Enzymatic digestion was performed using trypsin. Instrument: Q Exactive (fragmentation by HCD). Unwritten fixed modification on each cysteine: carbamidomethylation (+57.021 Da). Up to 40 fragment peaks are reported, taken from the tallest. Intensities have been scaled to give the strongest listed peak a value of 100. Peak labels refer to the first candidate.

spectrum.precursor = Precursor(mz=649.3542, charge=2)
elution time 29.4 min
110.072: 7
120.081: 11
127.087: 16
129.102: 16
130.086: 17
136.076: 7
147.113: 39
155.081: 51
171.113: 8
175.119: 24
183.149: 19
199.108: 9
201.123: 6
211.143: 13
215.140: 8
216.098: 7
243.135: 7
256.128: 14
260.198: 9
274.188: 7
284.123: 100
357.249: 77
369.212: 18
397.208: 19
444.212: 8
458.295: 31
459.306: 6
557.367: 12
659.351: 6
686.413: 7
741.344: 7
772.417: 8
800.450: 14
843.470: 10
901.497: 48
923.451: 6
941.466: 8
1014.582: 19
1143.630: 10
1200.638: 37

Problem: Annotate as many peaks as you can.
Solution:
147.113  y1 +K
260.198  y2 +I
357.249  y3 +P
458.295  y4 +T
557.367  y5 +V
686.413  y6 +E
800.450  y7 +N
901.497  y8 +T
1014.582  y9 +I
1143.630  y10 +E
1200.638  y11 +G
155.081  b2 +PG
284.123  b3 +E
397.208  b4 +I
741.344  b7 +TNE
941.466  b9 +VT
129.102  y1-H2O
130.086  y1-NH3
923.451  b9-H2O
127.087  a2
256.128  a3
369.212  a4
171.113  TP-CO internal
183.149  PI-CO internal
199.108  TP internal
201.123  VT internal
211.143  PI internal
215.140  IT internal
216.098  TN internal
243.135  EI internal
444.212  TNEV internal

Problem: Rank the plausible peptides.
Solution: PGEITNEVTPIK [confident, 99%]